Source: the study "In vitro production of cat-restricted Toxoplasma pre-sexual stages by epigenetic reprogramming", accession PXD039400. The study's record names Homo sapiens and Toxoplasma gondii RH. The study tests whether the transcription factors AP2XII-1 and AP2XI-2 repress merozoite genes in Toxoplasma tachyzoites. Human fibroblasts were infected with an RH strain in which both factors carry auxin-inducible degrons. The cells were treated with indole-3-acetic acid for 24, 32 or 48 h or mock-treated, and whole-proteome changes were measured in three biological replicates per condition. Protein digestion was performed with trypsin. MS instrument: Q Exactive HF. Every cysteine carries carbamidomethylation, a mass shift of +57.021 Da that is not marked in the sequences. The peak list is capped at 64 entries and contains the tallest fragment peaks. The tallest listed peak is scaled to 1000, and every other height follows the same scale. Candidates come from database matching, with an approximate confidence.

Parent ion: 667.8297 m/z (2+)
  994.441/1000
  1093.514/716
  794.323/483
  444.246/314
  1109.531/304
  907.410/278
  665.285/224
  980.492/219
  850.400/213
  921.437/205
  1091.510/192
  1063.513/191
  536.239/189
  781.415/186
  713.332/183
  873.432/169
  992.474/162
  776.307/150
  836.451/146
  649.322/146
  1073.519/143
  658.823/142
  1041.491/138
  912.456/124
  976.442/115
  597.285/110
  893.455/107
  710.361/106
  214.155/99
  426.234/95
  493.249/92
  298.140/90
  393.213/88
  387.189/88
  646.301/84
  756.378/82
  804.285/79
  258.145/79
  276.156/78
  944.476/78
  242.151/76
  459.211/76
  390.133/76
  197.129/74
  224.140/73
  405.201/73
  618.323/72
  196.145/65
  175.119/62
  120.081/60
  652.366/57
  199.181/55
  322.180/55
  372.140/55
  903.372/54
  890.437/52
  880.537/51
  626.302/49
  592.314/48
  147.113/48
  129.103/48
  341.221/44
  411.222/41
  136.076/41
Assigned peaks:
147.11  y1
276.16  y2
405.20  y3
536.24  y4
665.29  y5
794.32  y6
907.41  y7
994.44  y8
1093.51  y9
242.15  b2
341.22  b3
129.10  y1-H2O
258.15  y2-H2O
387.19  y3-H2O
776.31  y6-H2O
976.44  y8-H2O
224.14  b2-H2O
411.22  b4-NH3
652.37  b6-H2O
781.42  b7-H2O
912.46  b8-H2O
1041.49  b9-H2O
214.16  a2
658.82  p-H2O++
390.13  int(EEM)
459.21  int(SIEE)
Best candidate: QLVSIEEMEEK
Certainty: 0.99
Lower-ranked matches: n/a
Chemical formula: C56H95N13O22S
Calculated monoisotopic mass: 1333.6435 Da
Matched intensity: 52%
Cleavages seen: 9 of 10
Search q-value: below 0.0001
Neutral mass: 1333.645 Da
Order not shown by the fragments: Q1-L2
Probably co-isolated: ILESGPFVSCVK/2 at m/z 668.35, with y4 493.25, y5 592.31, y8 893.46, y9 980.49, y10 1109.53